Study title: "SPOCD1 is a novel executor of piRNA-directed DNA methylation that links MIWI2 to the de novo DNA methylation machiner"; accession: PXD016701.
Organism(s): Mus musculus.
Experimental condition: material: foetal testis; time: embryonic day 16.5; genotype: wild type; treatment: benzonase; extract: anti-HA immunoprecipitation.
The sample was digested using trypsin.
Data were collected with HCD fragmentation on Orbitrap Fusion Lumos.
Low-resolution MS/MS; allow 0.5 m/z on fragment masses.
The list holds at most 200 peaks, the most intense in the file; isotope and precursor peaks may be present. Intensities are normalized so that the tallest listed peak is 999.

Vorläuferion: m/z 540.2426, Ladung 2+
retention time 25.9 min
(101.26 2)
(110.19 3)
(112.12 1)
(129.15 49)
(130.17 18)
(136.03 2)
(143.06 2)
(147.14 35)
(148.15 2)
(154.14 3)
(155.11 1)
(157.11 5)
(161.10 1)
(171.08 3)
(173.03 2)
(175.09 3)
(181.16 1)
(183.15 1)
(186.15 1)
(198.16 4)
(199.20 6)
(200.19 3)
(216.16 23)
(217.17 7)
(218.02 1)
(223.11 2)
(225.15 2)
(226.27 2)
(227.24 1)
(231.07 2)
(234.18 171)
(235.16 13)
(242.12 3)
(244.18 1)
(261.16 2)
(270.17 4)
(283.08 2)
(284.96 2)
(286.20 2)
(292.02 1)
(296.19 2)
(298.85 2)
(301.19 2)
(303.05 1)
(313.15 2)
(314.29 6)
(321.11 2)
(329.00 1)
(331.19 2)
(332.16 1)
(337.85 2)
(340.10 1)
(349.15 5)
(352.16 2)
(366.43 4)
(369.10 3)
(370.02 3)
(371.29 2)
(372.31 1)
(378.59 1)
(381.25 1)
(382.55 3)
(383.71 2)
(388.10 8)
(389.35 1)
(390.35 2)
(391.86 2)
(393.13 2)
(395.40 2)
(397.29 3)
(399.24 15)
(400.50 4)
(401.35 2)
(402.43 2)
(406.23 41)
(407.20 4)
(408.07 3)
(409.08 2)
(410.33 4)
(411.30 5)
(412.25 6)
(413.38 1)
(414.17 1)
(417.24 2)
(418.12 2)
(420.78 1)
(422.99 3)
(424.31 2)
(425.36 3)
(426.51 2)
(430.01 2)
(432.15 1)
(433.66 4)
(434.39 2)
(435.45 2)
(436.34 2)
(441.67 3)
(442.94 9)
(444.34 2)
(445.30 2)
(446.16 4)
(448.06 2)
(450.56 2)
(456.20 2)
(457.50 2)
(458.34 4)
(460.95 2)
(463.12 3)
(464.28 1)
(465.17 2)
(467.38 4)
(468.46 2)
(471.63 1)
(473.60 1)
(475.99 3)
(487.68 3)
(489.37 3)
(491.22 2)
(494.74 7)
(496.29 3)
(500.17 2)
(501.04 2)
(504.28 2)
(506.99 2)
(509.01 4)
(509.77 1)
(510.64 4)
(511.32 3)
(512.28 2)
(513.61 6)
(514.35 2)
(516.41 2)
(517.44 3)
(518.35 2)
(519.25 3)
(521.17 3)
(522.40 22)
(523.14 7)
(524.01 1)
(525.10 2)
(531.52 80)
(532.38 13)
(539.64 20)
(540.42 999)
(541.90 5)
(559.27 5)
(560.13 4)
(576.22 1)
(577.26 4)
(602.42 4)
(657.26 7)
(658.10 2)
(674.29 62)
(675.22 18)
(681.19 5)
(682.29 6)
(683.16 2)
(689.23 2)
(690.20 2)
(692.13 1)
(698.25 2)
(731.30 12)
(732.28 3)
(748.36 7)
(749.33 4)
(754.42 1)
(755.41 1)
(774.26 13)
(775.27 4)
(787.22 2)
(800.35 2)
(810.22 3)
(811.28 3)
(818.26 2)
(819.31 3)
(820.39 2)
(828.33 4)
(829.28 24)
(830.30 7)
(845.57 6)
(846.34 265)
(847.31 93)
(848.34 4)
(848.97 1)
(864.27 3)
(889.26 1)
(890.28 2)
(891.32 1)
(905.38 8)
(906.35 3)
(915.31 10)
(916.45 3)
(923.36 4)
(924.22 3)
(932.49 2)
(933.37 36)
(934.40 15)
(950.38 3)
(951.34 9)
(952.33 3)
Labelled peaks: [(147.14, "y_1"), (216.16, "y_2-H2O"), (234.18, "y_2"), (388.10, "y_4-H2O"), (399.24, "b_3"), (406.23, "y_4"), (407.20, "y_4 isotope"), (531.52, "precursor-H2O++"), (559.27, "b_4"), (657.26, "b_5-NH3"), (658.10, "b_5-NH3 isotope"), (674.29, "b_5"), (675.22, "b_5 isotope"), (731.30, "b_6"), (732.28, "b_6 isotope"), (829.28, "b_7-NH3"), (830.30, "b_7-NH3 isotope"), (846.34, "b_7"), (847.31, "b_7 isotope"), (915.31, "b_8-H2O"), (916.45, "b_8-H2O isotope"), (933.37, "b_8"), (934.40, "b_8 isotope")]
Leading candidate: RIEC[Carbamidomethyl]DGDSK (almost certain, 99%)
Mods: carbamidomethylation on C4 | Chemical formula: C41H70N14O18S | Monoisotopic mass: 1078.4713 Da | Matched intensity: 37% | Backbone bonds with an ion: 6 of 8 | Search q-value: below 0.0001 | Precursor neutral mass: 1078.471 Da | Residues the ladder does not order: R1-E3